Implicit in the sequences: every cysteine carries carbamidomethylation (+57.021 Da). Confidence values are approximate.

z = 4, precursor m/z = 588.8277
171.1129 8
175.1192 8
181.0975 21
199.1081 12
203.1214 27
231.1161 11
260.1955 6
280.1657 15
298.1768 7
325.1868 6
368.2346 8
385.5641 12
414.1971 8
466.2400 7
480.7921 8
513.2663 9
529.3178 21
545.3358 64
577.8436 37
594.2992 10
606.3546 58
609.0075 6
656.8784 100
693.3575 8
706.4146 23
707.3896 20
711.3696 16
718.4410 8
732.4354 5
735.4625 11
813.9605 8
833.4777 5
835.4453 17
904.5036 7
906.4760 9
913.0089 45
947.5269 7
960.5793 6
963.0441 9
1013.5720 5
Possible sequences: {"VMPTVPTSQVTGPPPQPPPIRR": "99%"}
Mass error: +1.4 ppm
Source protein: AT-rich interactive domain-containing protein 1B (ARID1B, Q8NFD5)
Position in protein: 1653-1674
Precursor neutral mass: 2351.282 Da
Residues whose order the peaks leave open: V1-M2, P3-V5, P6-T7, S8-Q9, P15-Q16, P17-R21
Assigned peaks: 175.1192 -> y1, 735.4625 -> y6, 368.2346 -> y6^2+, 960.5793 -> y8, 480.7921 -> y8^2+, 529.3178 -> y9^2+, 577.8436 -> y10^2+, 385.5641 -> y10^3+, 606.3546 -> y11^2+, 656.8784 -> y12^2+, 706.4146 -> y13^2+, 813.9605 -> y15^2+, 913.0089 -> y17^2+, 609.0075 -> y17^3+, 231.1161 -> b2, 718.4410 -> y6-17, 904.5036 -> y17-17^2+, 203.1214 -> a2, 171.1129 -> int. PT-28, 181.0975 -> int. PT-18, 199.1081 -> int. PT, 280.1657 -> int. PTV-18, 298.1768 -> int. PTV, 414.1971 -> int. PTSQ, 513.2663 -> int. PTSQV

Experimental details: The sample analysed here came from Homo sapiens. Sample conditions: strain: U2OS; extract: His10-SUMO-2 conjugate purification (denaturing). Protease: trypsin. Acquired with HCD fragmentation.